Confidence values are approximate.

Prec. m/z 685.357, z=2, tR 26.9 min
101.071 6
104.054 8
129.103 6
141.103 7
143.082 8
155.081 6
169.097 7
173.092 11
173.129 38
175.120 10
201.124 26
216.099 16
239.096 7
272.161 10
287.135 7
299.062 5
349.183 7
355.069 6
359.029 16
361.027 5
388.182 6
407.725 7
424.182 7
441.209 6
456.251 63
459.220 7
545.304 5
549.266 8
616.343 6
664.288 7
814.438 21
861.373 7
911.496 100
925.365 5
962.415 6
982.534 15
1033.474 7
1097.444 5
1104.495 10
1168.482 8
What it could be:
1. ATSQAPPTASPSVR	0.99
PTMs: none | Elemental formula: C57H96N18O21 | Bonds covered: 7 of 13 | From protein: Protein ELYS homolog (Elys, Q9VWE6) | Protein positions: 1973-1986 | Stretches of unproven order: A1-T2, S3-Q4, P7-T8, S10-V13
Marked peaks:
Imm-Q	101.071
internal-AP-CO	141.103
b2-H2O	155.081
internal-AP	169.097
b2	173.092
y1	175.120
internal-SQ	216.099
internal-SQA	287.135
b4	388.182
y8++	407.725
b5-H2O	441.209
y9++	456.251
b5	459.220
y5	545.304
y6	616.343
y8	814.438
y9	911.496
y10	982.534

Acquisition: Organism: Drosophila melanogaster. The enzyme used for digestion was trypsin. Fragmentation by HCD; spectra measured on Q Exactive.